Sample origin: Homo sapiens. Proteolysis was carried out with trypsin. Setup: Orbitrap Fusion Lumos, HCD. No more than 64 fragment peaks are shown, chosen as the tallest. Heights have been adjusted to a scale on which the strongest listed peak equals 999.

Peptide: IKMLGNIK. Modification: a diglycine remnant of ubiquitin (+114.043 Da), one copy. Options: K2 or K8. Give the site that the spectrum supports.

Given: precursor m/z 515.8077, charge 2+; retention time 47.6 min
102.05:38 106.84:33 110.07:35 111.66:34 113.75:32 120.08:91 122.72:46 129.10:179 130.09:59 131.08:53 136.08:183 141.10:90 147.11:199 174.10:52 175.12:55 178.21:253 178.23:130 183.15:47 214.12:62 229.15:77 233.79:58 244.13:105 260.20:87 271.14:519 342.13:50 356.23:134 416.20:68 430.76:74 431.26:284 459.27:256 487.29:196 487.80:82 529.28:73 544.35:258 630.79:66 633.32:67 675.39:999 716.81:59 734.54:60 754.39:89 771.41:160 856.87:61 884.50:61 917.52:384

It is on K2, making the peptide IK[GG]MLGNIK. K2, not K8, is consistent with y4 at 431.26, y5 at 544.35 and y6 at 675.39.

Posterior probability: 0.99
Fragment assignments:
y1-H2O: 129.10
y1-NH3: 130.09
y1: 147.11
y2: 260.20
b2: 356.23
y4: 431.26
y7++: 459.27
y5: 544.35
y6: 675.39
b6-NH3: 754.39
b6: 771.41
b7: 884.50
y7: 917.52